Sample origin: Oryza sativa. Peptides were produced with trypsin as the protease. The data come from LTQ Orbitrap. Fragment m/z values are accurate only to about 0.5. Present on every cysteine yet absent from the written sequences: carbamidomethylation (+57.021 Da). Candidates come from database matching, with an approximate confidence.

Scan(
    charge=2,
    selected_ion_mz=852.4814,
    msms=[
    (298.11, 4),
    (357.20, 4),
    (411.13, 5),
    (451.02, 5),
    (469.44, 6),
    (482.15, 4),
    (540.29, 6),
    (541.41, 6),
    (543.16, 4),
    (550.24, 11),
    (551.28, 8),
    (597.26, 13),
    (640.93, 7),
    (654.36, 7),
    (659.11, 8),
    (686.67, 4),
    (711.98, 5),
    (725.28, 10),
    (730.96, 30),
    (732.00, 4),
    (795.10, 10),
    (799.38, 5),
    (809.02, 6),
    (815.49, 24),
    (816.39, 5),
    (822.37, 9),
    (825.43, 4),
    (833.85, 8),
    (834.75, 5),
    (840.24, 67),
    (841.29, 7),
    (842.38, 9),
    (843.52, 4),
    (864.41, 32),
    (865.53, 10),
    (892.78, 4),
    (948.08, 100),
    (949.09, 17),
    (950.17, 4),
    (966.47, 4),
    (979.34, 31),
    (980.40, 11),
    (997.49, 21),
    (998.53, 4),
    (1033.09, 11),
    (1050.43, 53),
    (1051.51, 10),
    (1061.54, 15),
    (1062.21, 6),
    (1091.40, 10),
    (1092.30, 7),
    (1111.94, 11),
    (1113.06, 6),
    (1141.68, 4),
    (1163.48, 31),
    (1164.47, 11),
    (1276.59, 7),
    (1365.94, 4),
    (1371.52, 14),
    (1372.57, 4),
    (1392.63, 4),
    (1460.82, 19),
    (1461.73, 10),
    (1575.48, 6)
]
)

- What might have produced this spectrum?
  KDPSLLADPNLAFFR
Confidence: very strong
Lower-ranked matches: none in contention

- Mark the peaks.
  411.13 -> b4-NH3+, 540.29 -> y4+, 654.36 -> b6+, 725.28 -> b7+, 730.96 -> y13++, 822.37 -> b8-H2O+, 840.24 -> b8+, 841.29 -> b8+ iso1, 864.41 -> y7+, 865.53 -> y7+ iso1, 979.34 -> y8+, 980.40 -> y8+ iso1, 1050.43 -> y9+, 1163.48 -> y10+, 1276.59 -> y11+, 1460.82 -> y13+, 1461.73 -> y13+ iso1

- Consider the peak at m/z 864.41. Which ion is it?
  The signal at m/z 864.41 corresponds to y7+, namely the last 7 residues (PNLAFFR), charge 1+.

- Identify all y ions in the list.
  y4, y7, y8, y9, y10, y11 and y13.

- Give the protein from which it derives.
  Os02g0100300 protein (Os02g0100300, Q67IX4), residues 18 to 32.